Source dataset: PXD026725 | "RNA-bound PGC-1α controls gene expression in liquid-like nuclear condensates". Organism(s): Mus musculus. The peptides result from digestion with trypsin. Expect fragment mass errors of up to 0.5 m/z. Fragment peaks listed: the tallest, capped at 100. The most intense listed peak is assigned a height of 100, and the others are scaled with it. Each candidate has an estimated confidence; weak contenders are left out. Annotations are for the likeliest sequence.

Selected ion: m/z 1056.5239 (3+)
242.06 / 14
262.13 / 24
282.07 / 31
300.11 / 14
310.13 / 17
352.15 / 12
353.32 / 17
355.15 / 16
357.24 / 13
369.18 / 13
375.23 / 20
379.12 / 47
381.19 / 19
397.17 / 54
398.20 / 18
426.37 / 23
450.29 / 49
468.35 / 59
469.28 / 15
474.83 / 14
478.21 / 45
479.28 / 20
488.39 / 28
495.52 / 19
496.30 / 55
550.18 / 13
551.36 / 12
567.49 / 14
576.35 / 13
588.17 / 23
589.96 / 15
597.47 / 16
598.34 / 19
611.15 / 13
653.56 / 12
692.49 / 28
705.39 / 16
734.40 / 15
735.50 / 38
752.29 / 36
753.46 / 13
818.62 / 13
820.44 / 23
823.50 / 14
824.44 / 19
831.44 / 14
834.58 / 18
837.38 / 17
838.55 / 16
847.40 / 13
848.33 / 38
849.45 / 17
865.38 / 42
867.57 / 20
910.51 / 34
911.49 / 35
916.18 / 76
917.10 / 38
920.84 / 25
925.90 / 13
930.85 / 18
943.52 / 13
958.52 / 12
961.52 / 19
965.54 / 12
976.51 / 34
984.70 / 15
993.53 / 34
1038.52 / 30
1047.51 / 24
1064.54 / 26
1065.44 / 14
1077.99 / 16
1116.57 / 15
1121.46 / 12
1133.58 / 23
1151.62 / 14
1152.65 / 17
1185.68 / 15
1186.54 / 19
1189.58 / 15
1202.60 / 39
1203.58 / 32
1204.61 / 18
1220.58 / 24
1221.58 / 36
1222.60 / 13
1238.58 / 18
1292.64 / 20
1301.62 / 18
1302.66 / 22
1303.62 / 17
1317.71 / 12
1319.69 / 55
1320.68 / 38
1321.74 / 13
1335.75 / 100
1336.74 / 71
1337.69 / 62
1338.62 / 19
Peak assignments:
1335.75: y12
916.18: y17²⁺
1336.74: y12 isotope
1319.69: b12-H2O
865.38: b7
1320.68: b12-H2O isotope
752.29: b6
976.51: b8-NH3
910.51: y8
993.53: b8
1038.52: y9
692.49: y6
488.39: y4
1064.54: b9
1220.58: b11-H2O or y11-H2O
1047.51: b9-NH3
262.13: y2
1133.58: b10-H2O or y10-H2O
867.57: b16²⁺ or y16²⁺
375.23: y3
1238.58: b11 or b23²⁺
355.15: b3-H2O
823.50: y7
1065.44: b9 isotope
1151.62: y10
847.40: b7-H2O
753.46: b6 isotope
576.35: b10²⁺ or y10²⁺
357.24: y3-H2O
1317.71: y12-H2O
Best hit: QDEIEHLQASSVPPDSVPSLQSMGFLLDK (99%)
Modifications: none; Molecular formula: C138H219N35O48S; Monoisotopic mass: 3166.5492 Da; Error: +0.2 ppm; Matched intensity: 37%; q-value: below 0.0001; Observed mass: 3166.550 Da